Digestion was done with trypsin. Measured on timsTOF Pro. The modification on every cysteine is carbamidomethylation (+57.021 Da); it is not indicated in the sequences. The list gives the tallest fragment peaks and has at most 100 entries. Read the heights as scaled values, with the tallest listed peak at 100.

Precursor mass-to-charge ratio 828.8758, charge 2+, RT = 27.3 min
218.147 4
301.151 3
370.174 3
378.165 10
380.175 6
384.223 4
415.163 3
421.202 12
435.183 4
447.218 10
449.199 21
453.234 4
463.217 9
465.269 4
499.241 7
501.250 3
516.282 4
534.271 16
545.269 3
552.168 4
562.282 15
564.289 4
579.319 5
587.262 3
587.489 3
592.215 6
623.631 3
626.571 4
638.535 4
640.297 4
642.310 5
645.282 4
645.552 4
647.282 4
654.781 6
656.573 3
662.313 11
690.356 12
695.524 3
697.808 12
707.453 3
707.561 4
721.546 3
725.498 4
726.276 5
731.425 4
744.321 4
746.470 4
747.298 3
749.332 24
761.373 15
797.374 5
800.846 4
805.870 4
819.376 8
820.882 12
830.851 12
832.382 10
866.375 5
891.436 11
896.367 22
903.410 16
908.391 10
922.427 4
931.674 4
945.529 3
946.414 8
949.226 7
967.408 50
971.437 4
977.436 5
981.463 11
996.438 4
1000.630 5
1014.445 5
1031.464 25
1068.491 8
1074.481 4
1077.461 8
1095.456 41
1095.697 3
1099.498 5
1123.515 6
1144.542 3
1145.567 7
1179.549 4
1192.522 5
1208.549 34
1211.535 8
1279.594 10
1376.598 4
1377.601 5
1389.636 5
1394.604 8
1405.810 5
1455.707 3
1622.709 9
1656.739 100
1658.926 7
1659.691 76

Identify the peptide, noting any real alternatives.
YVDALQAM[Oxidation]SQSDNAK
P(correct): 99%

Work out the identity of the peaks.
218.147 [y2]; 378.165 [b3]; 384.223 [internal-ALQA]; 421.202 [a4]; 447.218 [y4]; 449.199 [b4]; 562.282 [b5]; 640.297 [y12^2+]; 645.282 [y6-NH3]; 662.313 [y6]; 690.356 [b6]; 697.808 [y13^2+]; 749.332 [y7]; 761.373 [b7]; 896.367 [y8]; 903.410 [y9-CH4SO]; 967.408 [y9]; 977.436 [b9-H2O]; 1031.464 [y10-CH4SO]; 1077.461 [y10-H2O]; 1095.456 [y10]; 1123.515 [b10]; 1192.522 [b11-H2O]; 1208.549 [y11]; 1279.594 [y12]; 1376.598 [y13-H2O]; 1377.601 [y13-NH3]; 1394.604 [y13]; 1656.739 [precursor]

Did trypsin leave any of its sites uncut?
Missed sites: 0.

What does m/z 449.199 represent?
The peak at m/z 449.199 is b4: the first 4 residues (YVDA), charge 1+.